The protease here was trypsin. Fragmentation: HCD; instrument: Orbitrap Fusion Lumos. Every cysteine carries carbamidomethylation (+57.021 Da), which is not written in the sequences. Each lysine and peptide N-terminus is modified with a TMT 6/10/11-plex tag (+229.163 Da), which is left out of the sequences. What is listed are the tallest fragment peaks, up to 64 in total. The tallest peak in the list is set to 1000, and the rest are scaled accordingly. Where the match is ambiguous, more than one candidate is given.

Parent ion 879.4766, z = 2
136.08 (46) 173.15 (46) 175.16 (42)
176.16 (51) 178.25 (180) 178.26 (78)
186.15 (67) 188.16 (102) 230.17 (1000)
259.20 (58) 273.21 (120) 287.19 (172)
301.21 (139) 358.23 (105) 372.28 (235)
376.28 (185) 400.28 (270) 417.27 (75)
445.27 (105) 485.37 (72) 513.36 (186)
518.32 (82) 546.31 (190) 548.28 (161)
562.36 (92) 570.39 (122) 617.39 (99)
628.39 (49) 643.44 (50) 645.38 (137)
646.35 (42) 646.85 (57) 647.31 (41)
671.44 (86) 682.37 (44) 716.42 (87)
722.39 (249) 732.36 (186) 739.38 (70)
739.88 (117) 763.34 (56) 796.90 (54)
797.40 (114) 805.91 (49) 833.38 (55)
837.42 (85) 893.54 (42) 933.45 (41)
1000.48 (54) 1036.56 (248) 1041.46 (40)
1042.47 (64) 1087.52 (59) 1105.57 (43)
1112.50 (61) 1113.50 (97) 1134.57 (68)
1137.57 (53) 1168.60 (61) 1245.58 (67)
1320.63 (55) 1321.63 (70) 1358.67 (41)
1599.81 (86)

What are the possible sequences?
  GLLGTSYDCWK (0.99)

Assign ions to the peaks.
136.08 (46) [imm Y] 173.15 (46) [none] 175.16 (42) [none]
176.16 (51) [none] 178.25 (180) [none] 178.26 (78) [none]
186.15 (67) [none] 188.16 (102) [none] 230.17 (1000) [intact tag]
259.20 (58) [a(1)] 273.21 (120) [none] 287.19 (172) [b(1)]
301.21 (139) [none] 358.23 (105) [none] 372.28 (235) [a(2)]
376.28 (185) [y(1)] 400.28 (270) [b(2)] 417.27 (75) [none]
445.27 (105) [none] 485.37 (72) [a(3)] 513.36 (186) [b(3)]
518.32 (82) [none] 546.31 (190) [none] 548.28 (161) [none]
562.36 (92) [y(2)] 570.39 (122) [b(4)] 617.39 (99) [none]
628.39 (49) [none] 643.44 (50) [a(5)] 645.38 (137) [none]
646.35 (42) [none] 646.85 (57) [none] 647.31 (41) [none]
671.44 (86) [b(5)] 682.37 (44) [none] 716.42 (87) [none]
722.39 (249) [y(3)] 732.36 (186) [none] 739.38 (70) [none]
739.88 (117) [none] 763.34 (56) [none] 796.90 (54) [none]
797.40 (114) [none] 805.91 (49) [none] 833.38 (55) [none]
837.42 (85) [y(4)] 893.54 (42) [none] 933.45 (41) [none]
1000.48 (54) [y(5)] 1036.56 (248) [b(8)] 1041.46 (40) [none]
1042.47 (64) [none] 1087.52 (59) [y(6)] 1105.57 (43) [none]
1112.50 (61) [none] 1113.50 (97) [none] 1134.57 (68) [none]
1137.57 (53) [none] 1168.60 (61) [none] 1245.58 (67) [y(8)]
1320.63 (55) [none] 1321.63 (70) [none] 1358.67 (41) [y(9)]
1599.81 (86) [none]

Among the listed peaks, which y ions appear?
y1, y2, y3, y4, y5, y6, y8 and y9.

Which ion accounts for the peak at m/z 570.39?
Assignment for m/z 570.39: b(4), i.e. the first 4 residues (GLLG), charge 1+.

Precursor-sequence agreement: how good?
m/z (calc) = 879.4685; error = +9.2 ppm.